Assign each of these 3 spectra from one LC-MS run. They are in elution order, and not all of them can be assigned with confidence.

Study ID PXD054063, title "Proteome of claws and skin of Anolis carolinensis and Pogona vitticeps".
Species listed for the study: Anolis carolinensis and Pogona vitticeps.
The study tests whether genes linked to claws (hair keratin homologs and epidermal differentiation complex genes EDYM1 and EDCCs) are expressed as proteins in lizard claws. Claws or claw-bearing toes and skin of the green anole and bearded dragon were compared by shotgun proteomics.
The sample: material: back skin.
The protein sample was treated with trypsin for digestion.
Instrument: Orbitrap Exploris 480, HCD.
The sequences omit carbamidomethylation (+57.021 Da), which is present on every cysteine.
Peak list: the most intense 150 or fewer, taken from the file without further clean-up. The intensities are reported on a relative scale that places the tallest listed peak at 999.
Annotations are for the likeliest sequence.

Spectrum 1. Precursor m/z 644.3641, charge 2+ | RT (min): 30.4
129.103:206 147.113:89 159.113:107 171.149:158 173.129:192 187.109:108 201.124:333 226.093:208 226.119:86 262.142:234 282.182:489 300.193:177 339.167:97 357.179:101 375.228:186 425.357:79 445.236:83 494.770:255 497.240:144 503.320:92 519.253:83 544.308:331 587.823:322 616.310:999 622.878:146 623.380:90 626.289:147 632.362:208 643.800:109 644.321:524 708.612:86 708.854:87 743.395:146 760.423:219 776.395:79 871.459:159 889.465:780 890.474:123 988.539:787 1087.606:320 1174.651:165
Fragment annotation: 129.103 -> y1-H2O; 147.113 -> y1; 159.113 -> SV-CO internal; 173.129 -> a2; 187.109 -> SV internal; 201.124 -> b2; 262.142 -> y2; 282.182 -> b3-H2O; 300.193 -> b3; 339.167 -> VEQ-H2O internal; 357.179 -> VEQ internal; 375.228 -> y3; 445.236 -> y7++; 494.770 -> y8++; 503.320 -> y4; 544.308 -> y9++; 587.823 -> y10++; 632.362 -> y5; 743.395 -> y6-NH3; 760.423 -> y6; 871.459 -> y7-H2O; 889.465 -> y7; 890.474 -> y7 13C; 988.539 -> y8; 1087.606 -> y9; 1174.651 -> y10
Peptide call: LSVVEQEKIDK
Est. probability: 0.80
Alternative assignments: ISVVEQEKIDK, 0.15

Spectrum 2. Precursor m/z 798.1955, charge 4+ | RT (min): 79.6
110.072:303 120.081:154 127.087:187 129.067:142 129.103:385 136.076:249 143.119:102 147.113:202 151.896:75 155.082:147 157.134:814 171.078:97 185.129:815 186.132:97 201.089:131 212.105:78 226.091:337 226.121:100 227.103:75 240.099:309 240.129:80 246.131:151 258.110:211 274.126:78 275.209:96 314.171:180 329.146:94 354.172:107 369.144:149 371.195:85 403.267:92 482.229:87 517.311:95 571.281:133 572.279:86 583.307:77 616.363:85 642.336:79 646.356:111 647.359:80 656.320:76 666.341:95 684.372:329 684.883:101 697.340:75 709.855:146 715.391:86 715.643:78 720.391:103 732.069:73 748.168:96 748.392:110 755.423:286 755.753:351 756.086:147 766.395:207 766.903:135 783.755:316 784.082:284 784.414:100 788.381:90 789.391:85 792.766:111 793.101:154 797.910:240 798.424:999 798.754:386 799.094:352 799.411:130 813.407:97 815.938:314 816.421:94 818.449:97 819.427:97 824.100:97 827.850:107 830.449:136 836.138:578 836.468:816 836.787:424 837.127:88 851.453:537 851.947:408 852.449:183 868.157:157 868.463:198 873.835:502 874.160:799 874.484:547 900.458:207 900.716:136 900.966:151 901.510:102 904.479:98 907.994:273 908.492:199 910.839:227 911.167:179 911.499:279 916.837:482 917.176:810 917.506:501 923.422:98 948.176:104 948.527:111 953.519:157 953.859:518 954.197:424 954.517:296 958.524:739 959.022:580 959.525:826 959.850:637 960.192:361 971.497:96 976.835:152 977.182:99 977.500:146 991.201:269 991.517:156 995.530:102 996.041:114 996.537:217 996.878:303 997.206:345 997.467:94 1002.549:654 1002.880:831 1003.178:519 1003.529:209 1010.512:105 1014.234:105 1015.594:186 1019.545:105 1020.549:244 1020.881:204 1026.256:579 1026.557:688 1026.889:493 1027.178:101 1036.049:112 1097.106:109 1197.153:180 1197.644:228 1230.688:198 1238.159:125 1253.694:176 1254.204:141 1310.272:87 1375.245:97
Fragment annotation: 110.072 -> immonium H; 129.103 -> y1-H2O; 147.113 -> y1; 157.134 -> a2; 185.129 -> b2; 186.132 -> b2 13C; 275.209 -> y2; 314.171 -> b3; 329.146 -> AEQ internal; 371.195 -> QEL internal; 403.267 -> y3; 517.311 -> y4; 571.281 -> b5; 666.341 -> b6-H2O; 684.372 -> y12++; 755.423 -> y20+++; 755.753 -> y20+++ 13C; 756.086 -> y20+++ 13C2; 816.421 -> b22+++; 836.138 -> y22+++; 836.468 -> y22+++ 13C; 873.835 -> y23+++; 916.837 -> y24+++; 917.176 -> y24+++ 13C; 917.506 -> y24+++ 13C2; 959.525 -> y25+++; 1002.549 -> y26+++; 1002.880 -> y26+++ 13C; 1015.594 -> y9; 1097.106 -> y19++; 1197.153 -> y21++; 1230.688 -> y11; 1253.694 -> y22++; 1254.204 -> y22++ 13C
Peptide call: LAEQELLEATERVNLLHSQNTGLINQKK
Est. probability: 0.90
Bond coverage: 16 of 27
Order not fixed by the main ion series: L1-A2, T10-L16, S18-Q19, N20-G22

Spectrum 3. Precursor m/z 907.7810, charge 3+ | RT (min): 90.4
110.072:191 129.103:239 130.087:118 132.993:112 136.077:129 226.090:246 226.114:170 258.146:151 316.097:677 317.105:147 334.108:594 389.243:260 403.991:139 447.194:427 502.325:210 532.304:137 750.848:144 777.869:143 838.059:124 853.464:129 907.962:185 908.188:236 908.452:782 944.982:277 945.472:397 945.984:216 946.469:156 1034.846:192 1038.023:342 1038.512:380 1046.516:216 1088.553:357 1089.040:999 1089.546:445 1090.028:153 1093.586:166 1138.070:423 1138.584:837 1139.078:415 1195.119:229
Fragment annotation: 129.103 -> y1-H2O; 130.087 -> y1-NH3; 136.077 -> immonium Y; 258.146 -> y2-H2O; 316.097 -> b3-H2O; 334.108 -> b3; 389.243 -> y3; 447.194 -> b4; 502.325 -> y4; 750.848 -> b14++; 944.982 -> y18++; 1038.023 -> y19++; 1046.516 -> b9; 1088.553 -> y20++; 1093.586 -> y9; 1138.070 -> y21++
Peptide call: DSMIVTWGRPADNGGAEIEGYILEK
Est. probability: 0.90
Bond coverage: 10 of 24
Order not fixed by the main ion series: D1-M3, G8-R9, P10-G14, G15-A16, E17-Y21, L23-K25